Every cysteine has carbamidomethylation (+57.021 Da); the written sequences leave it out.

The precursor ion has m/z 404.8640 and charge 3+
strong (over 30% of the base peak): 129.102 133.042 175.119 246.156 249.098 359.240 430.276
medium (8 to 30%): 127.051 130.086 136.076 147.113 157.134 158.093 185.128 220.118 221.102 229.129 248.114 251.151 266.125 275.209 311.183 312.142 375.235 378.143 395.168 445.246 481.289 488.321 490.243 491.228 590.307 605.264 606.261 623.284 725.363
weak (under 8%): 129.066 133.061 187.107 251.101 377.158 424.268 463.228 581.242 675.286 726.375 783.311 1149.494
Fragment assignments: 175.119 y1+, 246.156 y2+, 359.240 y3+, 430.276 y4+, 590.307 y5+, 266.125 b2+, 395.168 b3+, 623.284 b5+, 312.142 b5++, 783.311 b6+, 158.093 y1-NH3+, 229.129 y2-NH3+, 248.114 b2-H2O+, 249.098 b2-NH3+, 377.158 b3-H2O+, 378.143 b3-NH3+, 490.243 b4-H2O+, 491.228 b4-NH3+, 605.264 b5-H2O+, 157.134 int. AI-CO, 185.128 int. AI, 133.042 immonium C(cam)
Interpretation: QHELDCAIAR
Assignment confidence: secure, 99%
Formula: C49H81N17O17S | Calculated monoisotopic mass: 1211.5717 Da | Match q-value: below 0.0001 | Organism: Cupriavidus metallidurans | Measured neutral mass: 1211.570 Da

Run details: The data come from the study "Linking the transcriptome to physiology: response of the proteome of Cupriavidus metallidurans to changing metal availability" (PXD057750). The sample was sourced from Cupriavidus metallidurans CH34. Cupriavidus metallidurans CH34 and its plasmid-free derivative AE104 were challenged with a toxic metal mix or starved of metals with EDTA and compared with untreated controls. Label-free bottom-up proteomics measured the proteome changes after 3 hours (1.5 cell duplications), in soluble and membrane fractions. Experimental condition: medium: Tris-buffered mineral salt medium with sodium gluconate. Proteins were subjected to digestion with trypsin. Fragmentation: HCD; instrument: Orbitrap Exploris 480.